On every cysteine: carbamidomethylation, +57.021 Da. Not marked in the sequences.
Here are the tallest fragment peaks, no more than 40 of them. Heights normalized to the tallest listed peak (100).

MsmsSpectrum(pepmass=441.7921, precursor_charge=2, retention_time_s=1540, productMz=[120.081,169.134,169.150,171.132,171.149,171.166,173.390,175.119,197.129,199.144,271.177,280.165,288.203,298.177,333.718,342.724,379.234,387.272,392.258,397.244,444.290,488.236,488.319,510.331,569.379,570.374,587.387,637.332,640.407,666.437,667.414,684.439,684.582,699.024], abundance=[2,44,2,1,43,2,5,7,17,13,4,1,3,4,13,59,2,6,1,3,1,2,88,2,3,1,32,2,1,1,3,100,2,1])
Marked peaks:
m/z 175.119: y1 +R
m/z 288.203: y2 +I
m/z 387.272: y3 +V
m/z 488.319: y4 +T
m/z 587.387: y5 +V
m/z 684.439: y6 +P
m/z 342.724: y6²⁺
m/z 392.258: y7²⁺ +V
m/z 199.144: b2 +VV
m/z 271.177: y2-NH3
m/z 569.379: y5-H2O
m/z 667.414: y6-NH3
m/z 333.718: y6-H2O²⁺
m/z 171.149: a2
m/z 169.134: internal-VP-CO
m/z 197.129: internal-VP
m/z 280.165: internal-PVT-H2O
m/z 298.177: internal-PVT
m/z 397.244: internal-VPVT
m/z 510.331: internal-PVTVI
Putative peptide: VVPVTVIR
Estimated confidence: 99%
Elemental formula: C41H75N11O10; Calculated monoisotopic mass: 881.5698 Da; Mass error: -0.2 ppm; Matched intensity: 95%; Taxon: Ferrimicrobium acidiphilum; Stretches of unproven order: none

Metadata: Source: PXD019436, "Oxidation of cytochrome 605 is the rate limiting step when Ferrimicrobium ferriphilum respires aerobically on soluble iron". The sample comes from Ferrimicrobium acidiphilum DSM 19497. Sample conditions: run type: fraction series; strain: DSM 19497; material: cells; fraction: basic reverse phase fraction 11. Proteolytic enzyme: trypsin. Instrument and fragmentation method: Orbitrap Fusion, HCD.